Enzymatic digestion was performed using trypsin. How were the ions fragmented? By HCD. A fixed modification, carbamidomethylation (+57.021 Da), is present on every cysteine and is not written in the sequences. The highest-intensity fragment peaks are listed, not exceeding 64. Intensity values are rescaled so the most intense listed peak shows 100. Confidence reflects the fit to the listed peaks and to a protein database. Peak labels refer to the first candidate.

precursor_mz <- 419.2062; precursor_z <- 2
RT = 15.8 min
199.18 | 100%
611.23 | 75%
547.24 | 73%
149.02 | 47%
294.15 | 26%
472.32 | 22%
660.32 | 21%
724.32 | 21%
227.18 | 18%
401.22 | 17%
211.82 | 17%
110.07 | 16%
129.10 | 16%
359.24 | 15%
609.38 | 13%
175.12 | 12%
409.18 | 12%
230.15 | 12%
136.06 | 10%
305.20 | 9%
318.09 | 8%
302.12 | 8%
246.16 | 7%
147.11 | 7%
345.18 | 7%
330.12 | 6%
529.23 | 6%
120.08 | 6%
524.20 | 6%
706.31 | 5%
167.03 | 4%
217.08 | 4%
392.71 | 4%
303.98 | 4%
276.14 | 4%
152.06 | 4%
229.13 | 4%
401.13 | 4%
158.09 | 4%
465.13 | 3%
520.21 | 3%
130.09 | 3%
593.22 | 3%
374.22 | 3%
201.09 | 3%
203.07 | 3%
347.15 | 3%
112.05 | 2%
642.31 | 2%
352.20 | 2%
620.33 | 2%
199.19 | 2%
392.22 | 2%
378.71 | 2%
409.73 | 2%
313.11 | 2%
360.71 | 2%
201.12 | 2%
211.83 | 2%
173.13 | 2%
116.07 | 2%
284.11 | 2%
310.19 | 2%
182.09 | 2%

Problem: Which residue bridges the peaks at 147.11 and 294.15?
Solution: They sit 147.04 apart, and that matches methionine (M) with oxidation (residue mass 147.04).

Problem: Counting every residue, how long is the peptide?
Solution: Length: 7 residues.

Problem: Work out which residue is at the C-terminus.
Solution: Lysine, written K.

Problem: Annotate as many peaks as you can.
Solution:
147.11  y1 +K
294.15  y2 +M(+15.99)
409.18  y3 +D
524.20  y4 +D
611.23  y5 +S
724.32  y6 +L
227.18  b2 +LL
129.10  y1-H2O
130.09  y1-NH3
230.15  y2-CH4SO
276.14  y2-H2O
345.18  y3-CH4SO
547.24  y5-CH4SO
593.22  y5-H2O
660.32  y6-CH4SO
706.31  y6-H2O
199.18  a2
318.09  int SDD
465.13  int SDDM(+15.99)

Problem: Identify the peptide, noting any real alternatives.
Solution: LLSDDM(+15.99)K, 99%

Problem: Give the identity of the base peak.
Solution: The peak at m/z 199.18 comes from a2, that is, the first 2 residues (LL), charge 1+, minus CO.

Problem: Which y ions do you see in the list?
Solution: y1, y2, y3, y4, y5 and y6.

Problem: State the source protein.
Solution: Long-chain-fatty-acid--CoA ligase 6 (Acsl6, Q91WC3), residues 350 to 356.